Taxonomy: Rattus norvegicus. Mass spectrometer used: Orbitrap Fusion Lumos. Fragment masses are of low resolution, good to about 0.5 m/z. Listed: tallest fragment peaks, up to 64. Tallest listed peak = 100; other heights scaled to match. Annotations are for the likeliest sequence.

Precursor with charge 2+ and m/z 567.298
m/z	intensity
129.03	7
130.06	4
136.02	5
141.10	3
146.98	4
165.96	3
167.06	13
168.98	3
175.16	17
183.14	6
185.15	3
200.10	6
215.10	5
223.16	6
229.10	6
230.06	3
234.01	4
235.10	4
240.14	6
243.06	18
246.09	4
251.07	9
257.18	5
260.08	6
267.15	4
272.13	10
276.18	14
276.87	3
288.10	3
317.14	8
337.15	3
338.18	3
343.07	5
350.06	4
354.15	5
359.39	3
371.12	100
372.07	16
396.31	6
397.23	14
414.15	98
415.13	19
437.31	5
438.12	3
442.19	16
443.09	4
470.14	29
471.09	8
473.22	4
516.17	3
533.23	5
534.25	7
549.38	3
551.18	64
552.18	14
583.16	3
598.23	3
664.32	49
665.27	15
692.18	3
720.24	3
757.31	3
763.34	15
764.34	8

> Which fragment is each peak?
* 175.16 = y1 +R
* 246.09 = y2 +A
* 317.14 = y3 +A
* 414.15 = y4 +P
* 551.18 = y5 +H
* 276.18 = y5^2
* 664.32 = y6 +L
* 763.34 = y7 +V
* 243.06 = b2 +[-17.0265]-QM
* 371.12 = b3 +Q
* 470.14 = b4 +V
* 583.16 = b5 +L
* 720.24 = b6 +H
* 229.10 = y2-NH3
* 397.23 = y4-NH3
* 534.25 = y5-NH3
* 354.15 = b3-NH3
* 215.10 = a2
* 343.07 = a3
* 442.19 = a4
* 372.07 = b3 13C
* 415.13 = y4 13C
* 471.09 = b4 13C
* 552.18 = y5 13C
* 665.27 = y6 13C
* 764.34 = y7 13C

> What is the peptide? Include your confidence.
{"[-17.0265]-QMQVLHPAAR": "confident"}

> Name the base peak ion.
At m/z 371.12: b3, corresponding to the first 3 residues (QMQ), charge 1+.

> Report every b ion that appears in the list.
b2, b3, b4, b5 and b6.

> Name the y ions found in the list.
y1, y2, y3, y4, y5, y6 and y7.